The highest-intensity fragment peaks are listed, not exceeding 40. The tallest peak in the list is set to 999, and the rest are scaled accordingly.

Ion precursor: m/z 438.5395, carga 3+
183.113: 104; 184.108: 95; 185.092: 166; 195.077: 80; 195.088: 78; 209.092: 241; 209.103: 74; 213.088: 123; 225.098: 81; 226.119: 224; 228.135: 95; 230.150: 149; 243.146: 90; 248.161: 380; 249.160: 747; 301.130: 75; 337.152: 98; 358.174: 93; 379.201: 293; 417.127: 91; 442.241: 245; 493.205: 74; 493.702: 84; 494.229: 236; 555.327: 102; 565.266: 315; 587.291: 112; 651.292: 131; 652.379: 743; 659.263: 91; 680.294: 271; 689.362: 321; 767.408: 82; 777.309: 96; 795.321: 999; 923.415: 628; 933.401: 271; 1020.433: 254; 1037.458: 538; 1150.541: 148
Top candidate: YLNKDDADMTK (confidence 99%)
Modifications: none
Molecular formula: C55H88N14O21S
Error: -0.2 ppm
Share of listed intensity explained: 59%
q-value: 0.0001
Source protein: RNA end formation protein 2 (REF2, P42073)
Position in protein: 285-295
Organism: Saccharomyces cerevisiae
Observed mass: 1312.597 Da
Ions assigned: [(228.135, "int(LN)"), (230.150, "y2-H2O+"), (243.146, "int(NK)"), (248.161, "y2+"), (249.160, "a2+"), (358.174, "int(NKD)"), (379.201, "y3+"), (417.127, "int(DDAD)"), (494.229, "y4+"), (565.266, "y5+"), (680.294, "y6+"), (777.309, "y7-H2O+"), (795.321, "y7+"), (923.415, "y8+"), (1020.433, "y9-NH3+"), (1037.458, "y9+"), (1150.541, "y10+")]

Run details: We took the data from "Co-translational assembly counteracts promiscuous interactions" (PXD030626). Organism(s): Saccharomyces cerevisiae. Sample conditions: material: affinity pull-down eluate. Proteolysis was carried out with trypsin. The spectra were recorded on Orbitrap Fusion Lumos. Fragment m/z values are singly charged equivalents where a charge could be assigned, and as recorded otherwise.